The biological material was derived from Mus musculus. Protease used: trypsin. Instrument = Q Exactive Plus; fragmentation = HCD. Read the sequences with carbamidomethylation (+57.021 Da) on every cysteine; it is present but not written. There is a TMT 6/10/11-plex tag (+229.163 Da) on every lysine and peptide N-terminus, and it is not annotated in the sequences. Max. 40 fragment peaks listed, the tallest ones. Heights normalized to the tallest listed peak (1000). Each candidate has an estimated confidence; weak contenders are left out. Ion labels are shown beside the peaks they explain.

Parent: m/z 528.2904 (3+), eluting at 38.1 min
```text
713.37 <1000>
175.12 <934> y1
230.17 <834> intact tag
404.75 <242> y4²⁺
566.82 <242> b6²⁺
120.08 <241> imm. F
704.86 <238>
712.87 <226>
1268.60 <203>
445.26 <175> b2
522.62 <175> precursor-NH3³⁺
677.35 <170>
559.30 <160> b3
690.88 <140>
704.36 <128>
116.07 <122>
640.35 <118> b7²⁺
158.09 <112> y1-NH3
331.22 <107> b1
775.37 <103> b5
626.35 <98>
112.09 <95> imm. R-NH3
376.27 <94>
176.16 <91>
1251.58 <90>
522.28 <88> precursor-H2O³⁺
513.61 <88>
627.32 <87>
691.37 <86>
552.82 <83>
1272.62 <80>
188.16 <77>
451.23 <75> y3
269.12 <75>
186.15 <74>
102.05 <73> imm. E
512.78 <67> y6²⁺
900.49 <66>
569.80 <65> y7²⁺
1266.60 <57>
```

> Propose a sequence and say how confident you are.
TNNSEKFER
Conf.: almost certain

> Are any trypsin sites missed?
The count is 1, after K6.

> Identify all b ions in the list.
b1, b2, b3, b5, b6 and b7.